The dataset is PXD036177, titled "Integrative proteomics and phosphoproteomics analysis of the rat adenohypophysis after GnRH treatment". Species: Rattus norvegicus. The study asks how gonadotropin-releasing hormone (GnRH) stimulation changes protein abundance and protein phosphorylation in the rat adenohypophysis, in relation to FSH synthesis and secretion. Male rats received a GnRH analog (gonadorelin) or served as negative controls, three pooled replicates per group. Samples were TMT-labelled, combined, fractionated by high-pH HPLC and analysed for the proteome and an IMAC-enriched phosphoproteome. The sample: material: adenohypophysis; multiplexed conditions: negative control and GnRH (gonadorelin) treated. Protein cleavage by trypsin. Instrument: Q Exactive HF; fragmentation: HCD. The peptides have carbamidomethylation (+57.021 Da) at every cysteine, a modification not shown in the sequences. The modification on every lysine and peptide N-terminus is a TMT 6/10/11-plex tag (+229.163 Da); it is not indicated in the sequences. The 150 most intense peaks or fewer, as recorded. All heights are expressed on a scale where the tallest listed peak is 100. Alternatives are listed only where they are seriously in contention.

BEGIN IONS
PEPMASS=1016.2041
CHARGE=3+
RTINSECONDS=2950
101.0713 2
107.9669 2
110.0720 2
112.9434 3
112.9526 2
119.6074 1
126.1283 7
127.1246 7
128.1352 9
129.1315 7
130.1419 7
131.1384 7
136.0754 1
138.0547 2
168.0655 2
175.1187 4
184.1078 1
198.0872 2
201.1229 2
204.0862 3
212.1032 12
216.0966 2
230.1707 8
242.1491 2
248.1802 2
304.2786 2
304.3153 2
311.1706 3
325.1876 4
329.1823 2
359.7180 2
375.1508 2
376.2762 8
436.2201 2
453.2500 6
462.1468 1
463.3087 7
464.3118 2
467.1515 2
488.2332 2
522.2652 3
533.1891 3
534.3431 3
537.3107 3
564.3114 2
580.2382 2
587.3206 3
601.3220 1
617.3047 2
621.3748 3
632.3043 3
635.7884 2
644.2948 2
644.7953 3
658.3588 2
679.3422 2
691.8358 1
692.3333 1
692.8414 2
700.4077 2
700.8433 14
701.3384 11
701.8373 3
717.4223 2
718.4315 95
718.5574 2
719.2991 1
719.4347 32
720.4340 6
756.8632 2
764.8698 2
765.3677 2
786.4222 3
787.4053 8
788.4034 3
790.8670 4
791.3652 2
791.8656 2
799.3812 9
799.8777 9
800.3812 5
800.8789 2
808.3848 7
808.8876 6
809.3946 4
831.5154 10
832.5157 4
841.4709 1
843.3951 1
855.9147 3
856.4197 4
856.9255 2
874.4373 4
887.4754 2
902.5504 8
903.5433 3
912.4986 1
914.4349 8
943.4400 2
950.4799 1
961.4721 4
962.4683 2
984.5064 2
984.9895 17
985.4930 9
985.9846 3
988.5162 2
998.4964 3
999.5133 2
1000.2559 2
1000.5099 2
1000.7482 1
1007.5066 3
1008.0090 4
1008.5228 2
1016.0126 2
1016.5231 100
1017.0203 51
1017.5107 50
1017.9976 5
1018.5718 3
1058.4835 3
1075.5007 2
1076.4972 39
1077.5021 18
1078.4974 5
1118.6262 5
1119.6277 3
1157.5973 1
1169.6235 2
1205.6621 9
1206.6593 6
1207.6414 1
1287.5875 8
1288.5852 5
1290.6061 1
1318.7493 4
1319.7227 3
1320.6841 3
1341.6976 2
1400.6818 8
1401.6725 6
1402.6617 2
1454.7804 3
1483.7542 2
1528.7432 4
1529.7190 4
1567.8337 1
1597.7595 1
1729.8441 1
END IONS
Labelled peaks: y1 = 376.2762; y2 = 463.3087; y3 = 534.3431; y4 = 621.3748; y5 = 718.4315; y5++ = 359.7180; y6 = 831.5154; y7 = 902.5504; y9 = 1118.6262; y10 = 1205.6621; y11 = 1318.7493; b3 = 587.3206; b4 = 658.3588; b5 = 787.4053; b6 = 874.4373; b7 = 961.4721; b8 = 1076.4972; b10 = 1287.5875; b11 = 1400.6818; b12 = 1528.7432; b6-H2O = 856.4197; b8-H2O = 1058.4835; b13-H2O = 1597.7595; PN-CO internal = 184.1078; QS-H2O internal = 198.0872; SL internal = 201.1229; PN internal = 212.1032; QS internal = 216.0966; LQ internal = 242.1491; LQS-H2O internal = 311.1706; PNL internal = 325.1876; LQS internal = 329.1823; AESS internal = 375.1508; PNLQ internal = 453.2500; immonium Q = 101.0713; tag ion = 230.1707; reporter ion = 126.1283; reporter ion = 127.1246; reporter ion = 128.1352; reporter ion = 129.1315; reporter ion = 130.1419; reporter ion = 131.1384; y2 13C = 464.3118; y5 13C = 719.4347; y5 13C2 = 720.4340; b5 13C = 788.4034; y6 13C = 832.5157; b7 13C = 962.4683; b8 13C = 1077.5021; b8 13C2 = 1078.4974; y9 13C = 1119.6277; y10 13C = 1206.6593; b10 13C = 1288.5852
Rank 1: LEDAESSDPNLQSLLSTDALPSASK - 0.99
Modified residues: only the fixed ones
Elemental formula: C124[13C]8H218N30[15N]2O49
Error: +4.8 ppm
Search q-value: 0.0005
Protein: Anti-silencing function 1A histone chaperone (Asf1a, D3ZFM1)
Protein positions: 277-301